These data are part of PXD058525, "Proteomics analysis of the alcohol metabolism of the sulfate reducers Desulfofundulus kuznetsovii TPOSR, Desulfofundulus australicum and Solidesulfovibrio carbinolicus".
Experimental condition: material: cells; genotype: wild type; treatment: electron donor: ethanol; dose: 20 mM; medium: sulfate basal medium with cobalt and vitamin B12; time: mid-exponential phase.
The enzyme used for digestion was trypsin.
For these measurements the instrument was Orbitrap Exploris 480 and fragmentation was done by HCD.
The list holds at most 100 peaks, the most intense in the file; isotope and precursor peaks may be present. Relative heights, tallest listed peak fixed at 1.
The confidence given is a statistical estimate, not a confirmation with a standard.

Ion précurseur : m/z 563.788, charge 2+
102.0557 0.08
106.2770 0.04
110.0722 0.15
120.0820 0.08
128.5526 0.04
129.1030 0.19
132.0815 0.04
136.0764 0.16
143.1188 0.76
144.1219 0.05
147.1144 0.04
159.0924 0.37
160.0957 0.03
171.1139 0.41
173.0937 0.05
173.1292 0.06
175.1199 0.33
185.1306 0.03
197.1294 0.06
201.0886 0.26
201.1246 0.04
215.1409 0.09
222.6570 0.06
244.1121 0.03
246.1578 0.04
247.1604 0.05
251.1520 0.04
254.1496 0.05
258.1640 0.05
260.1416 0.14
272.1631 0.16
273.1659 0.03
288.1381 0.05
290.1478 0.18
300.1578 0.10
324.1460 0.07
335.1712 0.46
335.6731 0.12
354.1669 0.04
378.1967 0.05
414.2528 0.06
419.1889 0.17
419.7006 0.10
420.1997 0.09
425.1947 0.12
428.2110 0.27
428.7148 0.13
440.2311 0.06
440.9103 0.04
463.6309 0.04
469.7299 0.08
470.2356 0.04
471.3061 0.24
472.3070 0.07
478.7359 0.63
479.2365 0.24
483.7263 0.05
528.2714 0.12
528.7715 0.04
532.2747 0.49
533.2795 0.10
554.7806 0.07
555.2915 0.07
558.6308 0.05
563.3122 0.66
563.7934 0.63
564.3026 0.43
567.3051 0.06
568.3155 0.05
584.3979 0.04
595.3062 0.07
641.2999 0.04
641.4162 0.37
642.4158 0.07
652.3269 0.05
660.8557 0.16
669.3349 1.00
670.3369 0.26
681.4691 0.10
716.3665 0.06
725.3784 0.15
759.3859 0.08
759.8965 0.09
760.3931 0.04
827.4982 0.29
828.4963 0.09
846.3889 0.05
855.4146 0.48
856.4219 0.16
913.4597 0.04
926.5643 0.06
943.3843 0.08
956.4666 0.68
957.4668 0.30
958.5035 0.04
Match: AVTWHLEDR
Probability correct: 99%
Could also be: -
Chemical formula: C50H75N15O15
Monoisotopic mass: 1125.5567 Da
Matched intensity: 66%
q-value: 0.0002
Source protein: Formyltetrahydrofolate deformylase (purU, A0A4P6HQM3)
Peak assignments: 102.0557 (E immonium), 110.0722 (H immonium), 143.1188 (a2), 144.1219 (a2 13C), 159.0924 (W immonium), 160.0957 (W immonium 13C), 171.1139 (b2), 173.1292 (int(VT-28)), 175.1199 (y1), 201.1246 (int(VT)), 251.1520 (int(HL)), 254.1496 (b3-18), 260.1416 (int(TW-28)), 272.1631 (b3), 273.1659 (b3 13C), 288.1381 (int(TW)), 290.1478 (y2), 324.1460 (int(WH)), 335.1712 (y5(2+)), 335.6731 (y5(2+) 13C), 419.1889 (y3), 419.7006 (y6-17(2+)), 420.1997 (y6-17(2+) 13C), 425.1947 (int(TWH)), 428.2110 (y6(2+)), 428.7148 (y6(2+) 13C), 440.2311 (b4-18), 469.7299 (y7-18(2+)), 470.2356 (y7-18(2+) 13C), 478.7359 (y7(2+)), 479.2365 (y7(2+) 13C), 528.2714 (y8(2+)), 528.7715 (y8(2+) 13C), 532.2747 (y4), 533.2795 (y4 13C), 554.7806 (parent-18(2+)), 563.7934 (parent(2+)), 567.3051 (a5), 595.3062 (b5), 669.3349 (y5), 670.3369 (y5 13C), 855.4146 (y6), 856.4219 (y6 13C), 956.4666 (y7), 957.4668 (y7 13C)
Further peaks fit a co-eluting peptide: AEVWGIPARK/2 at m/z 563.83, with 147.1144 (y1), 201.0886 (b2), 300.1578 (b3), 471.3061 (y4), 641.4162 (y6), 827.4982 (y7), 926.5643 (y8)